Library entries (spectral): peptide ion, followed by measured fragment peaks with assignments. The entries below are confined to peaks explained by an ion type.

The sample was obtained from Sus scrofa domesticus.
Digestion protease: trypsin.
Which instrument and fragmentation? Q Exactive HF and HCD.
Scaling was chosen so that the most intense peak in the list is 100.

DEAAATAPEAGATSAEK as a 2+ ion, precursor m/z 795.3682
m/z=960.46, I=100 y10
m/z=316.11, I=55 b3
m/z=245.08, I=35 b2
m/z=1132.55, I=26 y12
m/z=387.15, I=25 b4
m/z=1031.49, I=21 y11
m/z=129.10, I=20 y1-H2O
m/z=734.37, I=19 y8
m/z=541.23, I=19 b6-H2O
m/z=315.17, I=13 int AAAT
m/z=1203.58, I=12 y13
m/z=535.27, I=10 y5
m/z=217.08, I=8 a2
m/z=663.32, I=8 y7
m/z=612.26, I=8 b7-H2O
m/z=227.10, I=8 int PE
ID confidence: 99%

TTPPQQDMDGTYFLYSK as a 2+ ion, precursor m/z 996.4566
m/z=895.41, I=100 y15^2
m/z=397.21, I=42 b4
m/z=234.15, I=40 y2
m/z=136.08, I=37 Y immonium
m/z=120.08, I=28 F immonium
m/z=510.29, I=15 y4
m/z=147.11, I=15 y1
m/z=566.26, I=14 int PPQQD
m/z=129.10, I=14 y1-H2O
m/z=226.12, I=11 int PQ
m/z=323.17, I=11 int PPQ
m/z=846.88, I=11 y14^2
m/z=978.49, I=11 y8
m/z=130.09, I=10 y1-NH3
m/z=657.36, I=10 y5
m/z=451.23, I=8 int PPQQ
m/z=1093.52, I=8 y9
m/z=216.13, I=8 y2-H2O
m/z=175.11, I=6 a2
m/z=697.30, I=6 int PPQQDM
m/z=1339.59, I=6 y11
m/z=820.42, I=5 y6
m/z=1224.56, I=5 y10
m/z=379.20, I=5 b4-H2O
m/z=886.40, I=5 y15-H2O^2
m/z=469.21, I=4 int PQQD
ID confidence: 99%

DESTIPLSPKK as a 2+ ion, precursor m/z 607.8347
m/z=669.43, I=100 y6
m/z=245.08, I=42 b2
m/z=415.15, I=38 b4-H2O
m/z=217.08, I=35 a2
m/z=129.10, I=33 y1-H2O
m/z=372.26, I=31 y3
m/z=147.11, I=19 y1
m/z=970.59, I=18 y9
m/z=226.15, I=16 int PK
m/z=459.29, I=13 y4
m/z=883.56, I=10 y8
m/z=215.14, I=10 int TI
m/z=335.22, I=9 y6^2
m/z=130.09, I=9 y1-NH3
ID confidence: 99%

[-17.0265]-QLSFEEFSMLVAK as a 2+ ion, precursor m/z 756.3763
m/z=120.08, I=100 F immonium
m/z=207.11, I=35 b2-H2O
m/z=218.15, I=31 y2
m/z=317.22, I=21 y3
m/z=795.44, I=21 y7
m/z=277.12, I=20 int FE
m/z=924.48, I=20 y8
m/z=648.37, I=18 y6
m/z=147.11, I=17 y1
m/z=1053.52, I=15 y9
m/z=312.15, I=14 b3
m/z=259.09, I=14 int EE
m/z=235.11, I=14 int SF
m/z=431.23, I=14 a4
m/z=364.15, I=13 int SFE
m/z=430.30, I=12 y4
m/z=441.21, I=10 b4-H2O
m/z=249.12, I=9 int FE-CO
m/z=459.22, I=9 b4
m/z=332.16, I=9 int SML
m/z=129.10, I=9 y1-H2O
m/z=406.16, I=8 int FEE
m/z=588.26, I=7 b5
m/z=1035.52, I=6 y9-H2O
m/z=346.14, I=6 int SFE-H2O
m/z=219.08, I=6 int SM
m/z=225.12, I=6 b2
m/z=241.08, I=5 int EE-H2O
m/z=717.31, I=5 b6
m/z=130.09, I=5 y1-NH3
m/z=561.34, I=4 y5
ID confidence: 99%